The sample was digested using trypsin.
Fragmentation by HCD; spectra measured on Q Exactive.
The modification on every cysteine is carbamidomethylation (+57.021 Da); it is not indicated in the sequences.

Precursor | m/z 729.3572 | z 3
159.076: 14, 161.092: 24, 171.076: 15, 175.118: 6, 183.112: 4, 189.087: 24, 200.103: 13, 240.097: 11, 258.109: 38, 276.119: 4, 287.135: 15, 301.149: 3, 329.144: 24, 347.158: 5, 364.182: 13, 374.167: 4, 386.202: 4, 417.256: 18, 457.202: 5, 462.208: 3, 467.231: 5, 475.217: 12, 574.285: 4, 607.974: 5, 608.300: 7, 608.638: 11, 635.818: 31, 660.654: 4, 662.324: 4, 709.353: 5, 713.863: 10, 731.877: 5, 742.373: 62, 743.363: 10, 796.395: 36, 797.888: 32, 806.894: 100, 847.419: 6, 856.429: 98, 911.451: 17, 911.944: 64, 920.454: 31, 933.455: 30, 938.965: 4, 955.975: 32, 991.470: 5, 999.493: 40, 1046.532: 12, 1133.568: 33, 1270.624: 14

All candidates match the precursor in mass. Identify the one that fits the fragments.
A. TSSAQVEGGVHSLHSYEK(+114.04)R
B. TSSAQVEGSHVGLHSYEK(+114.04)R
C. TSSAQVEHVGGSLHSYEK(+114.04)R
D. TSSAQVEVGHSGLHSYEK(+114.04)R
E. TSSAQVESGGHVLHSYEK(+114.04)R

Candidate A.

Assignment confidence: secure
Fragment annotation: 159.076 [internal SA]; 161.092 [a2]; 171.076 [b2-18]; 175.118 [y1]; 189.087 [b2]; 200.103 [internal AQ]; 258.109 [b3-18]; 276.119 [b3]; 287.135 [internal SAQ]; 329.144 [b4-18]; 347.158 [b4]; 374.167 [internal SSAQ]; 386.202 [internal SAQV]; 417.256 [y2]; 457.202 [b5-18]; 467.231 [y6^2]; 475.217 [b5]; 574.285 [b6]; 635.818 [y9^2]; 713.863 [y11^2]; 742.373 [y12^2]; 796.395 [y5]; 797.888 [y13-18^2]; 806.894 [y13^2]; 847.419 [y14-18^2]; 856.429 [y14^2]; 911.451 [y15-18^2]; 911.944 [y15-17^2]; 920.454 [y15^2]; 933.455 [y6]; 955.975 [y16^2]; 999.493 [y17^2]; 1046.532 [y7]; 1133.568 [y8]; 1270.624 [y9]